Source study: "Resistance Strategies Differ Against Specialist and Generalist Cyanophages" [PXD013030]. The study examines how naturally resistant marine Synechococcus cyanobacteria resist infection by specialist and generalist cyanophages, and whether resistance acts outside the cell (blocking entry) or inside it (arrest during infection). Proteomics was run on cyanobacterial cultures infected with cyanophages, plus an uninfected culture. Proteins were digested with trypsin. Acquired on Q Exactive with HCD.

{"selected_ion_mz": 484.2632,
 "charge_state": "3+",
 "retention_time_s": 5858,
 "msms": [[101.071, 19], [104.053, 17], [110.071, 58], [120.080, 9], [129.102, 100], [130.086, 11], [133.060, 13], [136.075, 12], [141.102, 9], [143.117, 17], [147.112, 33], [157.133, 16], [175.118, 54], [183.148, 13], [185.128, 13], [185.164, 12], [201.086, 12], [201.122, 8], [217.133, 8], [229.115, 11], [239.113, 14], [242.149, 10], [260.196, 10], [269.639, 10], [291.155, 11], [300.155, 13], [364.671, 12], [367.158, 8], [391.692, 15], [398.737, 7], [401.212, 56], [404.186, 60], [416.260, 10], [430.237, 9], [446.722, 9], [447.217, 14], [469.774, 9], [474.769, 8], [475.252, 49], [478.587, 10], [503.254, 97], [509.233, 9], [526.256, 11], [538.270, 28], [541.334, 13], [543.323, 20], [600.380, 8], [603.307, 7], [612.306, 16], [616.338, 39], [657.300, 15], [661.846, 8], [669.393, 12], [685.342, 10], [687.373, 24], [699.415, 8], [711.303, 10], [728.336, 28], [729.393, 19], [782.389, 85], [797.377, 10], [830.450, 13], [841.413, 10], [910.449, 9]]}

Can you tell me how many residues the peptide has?
12 amino acid residues.

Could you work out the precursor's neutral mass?
Mass (neutral) 1449.768 Da, computed as (m/z − 1.00728) × 3.

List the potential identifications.
KVEALQPFHPER (prob. 0.99)

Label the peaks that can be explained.
* 175.118 = y1
* 401.212 = y3
* 538.270 = y4
* 269.639 = y4++
* 685.342 = y5
* 782.389 = y6
* 910.449 = y7
* 612.306 = y10++
* 661.846 = y11++
* 541.334 = b5
* 669.393 = b6
* 446.722 = y7-H2O++
* 447.217 = y7-NH3++
* 603.307 = y10-H2O++
* 478.587 = precursor-NH3+++
* 300.155 = int VEA
* 101.071 = imm. Q
* 110.071 = imm. H
* 120.080 = imm. F

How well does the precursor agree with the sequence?
The expected m/z is 484.2649, making the error -3.5 ppm.

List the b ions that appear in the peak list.
b5 and b6.

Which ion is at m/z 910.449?
m/z 910.449: y7, the last 7 residues (QPFHPER), charge 1+.